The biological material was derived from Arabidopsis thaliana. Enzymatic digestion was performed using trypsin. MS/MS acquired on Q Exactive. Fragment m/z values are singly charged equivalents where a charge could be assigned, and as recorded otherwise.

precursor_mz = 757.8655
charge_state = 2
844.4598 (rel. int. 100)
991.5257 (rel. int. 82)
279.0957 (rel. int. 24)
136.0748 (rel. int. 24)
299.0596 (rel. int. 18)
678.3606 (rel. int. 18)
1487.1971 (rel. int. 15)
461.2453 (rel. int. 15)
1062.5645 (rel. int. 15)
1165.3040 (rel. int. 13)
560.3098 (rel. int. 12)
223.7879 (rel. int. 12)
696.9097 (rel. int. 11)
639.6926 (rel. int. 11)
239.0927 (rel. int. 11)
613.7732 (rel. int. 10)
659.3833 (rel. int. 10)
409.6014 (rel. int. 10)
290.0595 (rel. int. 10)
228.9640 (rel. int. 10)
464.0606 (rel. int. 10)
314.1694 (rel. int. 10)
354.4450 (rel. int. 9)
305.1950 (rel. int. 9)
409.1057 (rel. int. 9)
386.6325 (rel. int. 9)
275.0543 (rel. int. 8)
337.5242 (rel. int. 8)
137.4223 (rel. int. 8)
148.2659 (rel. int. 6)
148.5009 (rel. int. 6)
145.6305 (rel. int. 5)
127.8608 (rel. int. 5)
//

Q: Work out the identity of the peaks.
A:
461.25 → y4
560.31 → y5 +V
659.38 → y6 +V
844.46 → y8 +GQ
991.53 → y9 +F
1062.56 → y10 +A
279.10 → b2 +YD
136.07 → Y immonium

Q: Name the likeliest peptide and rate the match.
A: YDSSAFGQVVATNR - near certain

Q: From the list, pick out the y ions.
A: y4, y5, y6, y8, y9 and y10.

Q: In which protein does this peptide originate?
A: Beta-amylase 3, chloroplastic (BAM3, O23553), residues 462 to 475 (shared; other genes: 1).